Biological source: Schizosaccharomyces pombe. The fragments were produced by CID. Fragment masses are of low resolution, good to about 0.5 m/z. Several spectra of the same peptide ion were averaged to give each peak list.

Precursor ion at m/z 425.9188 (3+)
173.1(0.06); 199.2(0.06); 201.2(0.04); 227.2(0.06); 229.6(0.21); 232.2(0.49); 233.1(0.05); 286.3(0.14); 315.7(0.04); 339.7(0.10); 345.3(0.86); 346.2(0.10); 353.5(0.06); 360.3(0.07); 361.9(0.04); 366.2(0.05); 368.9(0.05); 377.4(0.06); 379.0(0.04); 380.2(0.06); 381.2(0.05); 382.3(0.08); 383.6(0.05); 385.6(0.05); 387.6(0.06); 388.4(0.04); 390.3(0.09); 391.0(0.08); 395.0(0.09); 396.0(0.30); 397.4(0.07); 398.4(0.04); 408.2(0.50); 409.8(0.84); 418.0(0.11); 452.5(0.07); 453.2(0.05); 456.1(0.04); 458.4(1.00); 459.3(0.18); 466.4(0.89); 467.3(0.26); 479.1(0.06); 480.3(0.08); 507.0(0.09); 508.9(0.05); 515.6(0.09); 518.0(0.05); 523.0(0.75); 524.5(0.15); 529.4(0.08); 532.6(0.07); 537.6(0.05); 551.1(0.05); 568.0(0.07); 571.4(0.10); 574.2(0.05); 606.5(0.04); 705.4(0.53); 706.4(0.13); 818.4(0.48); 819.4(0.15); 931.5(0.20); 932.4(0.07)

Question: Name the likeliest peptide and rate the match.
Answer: DIHPEIILIGR
How sure: 99%
Close rivals: none in contention

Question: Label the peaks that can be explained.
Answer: a2 201.2; y2 232.2; y5 2+ 286.3; y3 345.3; b3 366.2; b7 2+ 409.8; y4 458.4; y4 iso1 459.3; b8 2+ 466.4; y9-H2O 2+ 515.6; b9 2+ 523.0; y9 2+ 524.5; y5 571.4; b6 705.4; b6 iso1 706.4; b7 818.4; b7 iso1 819.4; b8 931.5; b8 iso1 932.4

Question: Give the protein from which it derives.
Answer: Zinc-regulated GTPase metalloprotein activator 1 (zng1, O74310), residues 388 to 398.

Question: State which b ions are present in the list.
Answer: b3, b6, b7, b8 and b9.